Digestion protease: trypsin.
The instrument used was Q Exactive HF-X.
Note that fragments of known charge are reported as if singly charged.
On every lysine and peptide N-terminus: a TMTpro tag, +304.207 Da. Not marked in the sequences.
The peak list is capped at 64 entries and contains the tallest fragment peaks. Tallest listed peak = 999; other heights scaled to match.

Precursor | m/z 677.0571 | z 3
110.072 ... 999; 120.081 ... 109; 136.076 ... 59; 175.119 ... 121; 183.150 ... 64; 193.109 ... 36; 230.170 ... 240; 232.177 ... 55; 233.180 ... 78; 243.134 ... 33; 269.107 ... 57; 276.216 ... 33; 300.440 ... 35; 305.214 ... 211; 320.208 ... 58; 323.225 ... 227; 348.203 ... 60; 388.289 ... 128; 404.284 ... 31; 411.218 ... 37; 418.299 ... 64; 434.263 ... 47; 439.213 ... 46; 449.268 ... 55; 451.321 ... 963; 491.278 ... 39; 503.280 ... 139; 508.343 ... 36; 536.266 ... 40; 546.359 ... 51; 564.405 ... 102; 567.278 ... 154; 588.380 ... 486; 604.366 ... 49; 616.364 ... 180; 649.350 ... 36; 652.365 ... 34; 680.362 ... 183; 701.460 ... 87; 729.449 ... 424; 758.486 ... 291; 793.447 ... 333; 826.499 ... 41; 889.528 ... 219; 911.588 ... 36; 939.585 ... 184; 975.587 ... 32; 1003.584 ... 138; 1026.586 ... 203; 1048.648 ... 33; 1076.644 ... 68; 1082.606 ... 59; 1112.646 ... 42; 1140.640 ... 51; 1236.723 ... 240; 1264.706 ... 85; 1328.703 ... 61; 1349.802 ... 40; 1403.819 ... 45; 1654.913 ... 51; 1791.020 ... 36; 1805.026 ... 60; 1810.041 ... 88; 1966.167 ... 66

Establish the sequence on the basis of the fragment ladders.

Precursor: m/z 677.0571; charge: 3+; neutral mass: 2028.149 Da.

Reading from the C-terminal end, the y series starts at water plus a proton (19.018):
y1 451.321: +432.303 = K(+304.21)
y2 588.380: +137.059 = H
y3 701.460: +113.080 = L/I
y4 758.486: +57.026 = G
y5 889.528: +131.042 = M
y6 1026.586: +137.058 = H
y8 1236.723: +210.137 = tentatively L/I + P, order unknown
y9 1349.802: +113.079 = L/I
Taking the last y ion from MH+ leaves 679.35 = an unassigned stretch

The b ladder begins at 1.007 (a proton) and is read from the N-terminus:
b2 567.278: +566.271 = tentatively D + M(+15.99), or M + M, after taking off the terminal +304.21, order unknown
b3 680.362: +113.084 = L/I
b4 793.447: +113.085 = L/I
b6 1003.584: +210.137 = tentatively L/I + P, order unknown
b7 1140.640: +137.056 = H
b9 1328.703: +188.063 = tentatively G + M, or S + T, order unknown
The whole peptide (MH+ - H2O) lies 682.44 above the last b ion, matching an unassigned stretch

Combined: (566.271 Da)LL(210.137 Da)HMGLHK. These steps give only the mass of each gap. L = Leu or Ile.

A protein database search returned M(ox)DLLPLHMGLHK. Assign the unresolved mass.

Gap 566.271 -> (tmtpro)-M(ox)D (566.269)
Gap 210.137 -> PL (210.137)
Calculated mass 2028.151 Da; observed 2028.149 Da.

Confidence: confident
Fragment ions:
110.072: Imm-H
269.107: int. HM
305.214: whole tag
348.203: int. PLH
439.213: int. LHMG
451.321: y1
503.280: b2-CH4SO
536.266: int. PLHMG
567.278: b2
588.380: y2
616.364: b3-CH4SO
649.350: int. PLHMGL
652.365: a3
680.362: b3
701.460: y3
729.449: b4-CH4SO
758.486: y4
793.447: b4
826.499: b5-CH4SO
889.528: y5
939.585: b6-CH4SO
975.587: a6
1003.584: b6
1026.586: y6
1076.644: b7-CH4SO
1112.646: a7
1140.640: b7
1236.723: y8
1264.706: b9-CH4SO
1328.703: b9
1349.802: y9